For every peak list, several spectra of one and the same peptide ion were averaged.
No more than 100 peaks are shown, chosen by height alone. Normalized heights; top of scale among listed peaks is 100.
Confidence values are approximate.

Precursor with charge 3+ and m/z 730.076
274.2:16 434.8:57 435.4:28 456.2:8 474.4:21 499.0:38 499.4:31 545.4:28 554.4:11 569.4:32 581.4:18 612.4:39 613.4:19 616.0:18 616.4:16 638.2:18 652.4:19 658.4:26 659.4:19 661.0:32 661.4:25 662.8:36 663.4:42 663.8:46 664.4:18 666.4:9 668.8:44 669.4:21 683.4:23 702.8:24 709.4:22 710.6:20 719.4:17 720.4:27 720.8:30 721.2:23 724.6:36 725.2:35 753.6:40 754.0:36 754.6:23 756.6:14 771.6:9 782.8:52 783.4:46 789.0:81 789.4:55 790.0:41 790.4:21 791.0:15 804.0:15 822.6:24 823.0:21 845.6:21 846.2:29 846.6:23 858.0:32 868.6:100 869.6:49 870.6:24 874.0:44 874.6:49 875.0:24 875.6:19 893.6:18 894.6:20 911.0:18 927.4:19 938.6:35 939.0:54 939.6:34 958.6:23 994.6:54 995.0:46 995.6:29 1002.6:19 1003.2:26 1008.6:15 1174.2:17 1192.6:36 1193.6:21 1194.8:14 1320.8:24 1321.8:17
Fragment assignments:
y2+	274.2
y4+	474.4
y5+	545.4
y6+	658.4
y7+	771.6
y8+	868.6
y8++	434.8
y11++	616.0
y13++	753.6
y14++	789.0
y15++	845.6
y16++	874.0
y17++	939.0
y18++	1002.6
y18+++	668.8
b5+	499.4
b6+	612.4
b7+	683.4
b9+	958.6
b11+	1192.6
b12+	1320.8
b12++	661.0
b13++	709.4
b15++	822.6
b16++	858.0
b17++	893.6
y4-H2O+	456.2
b7-NH3+	666.4
b6+ iso1	613.4
y8+ iso1	869.6
b11+ iso1	1193.6
b12+ iso1	1321.8
Sequence: ALQEGIAFQYAKPLLAAEVR
Confidence: 0.99
PTMs: none; Chemical formula: C101H162N26O28; Matched intensity: 41%

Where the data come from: The specimen is from Danio rerio. The technique used to fragment the peptides was CID. Fragments were measured at unit resolution, so match them within 0.5 m/z.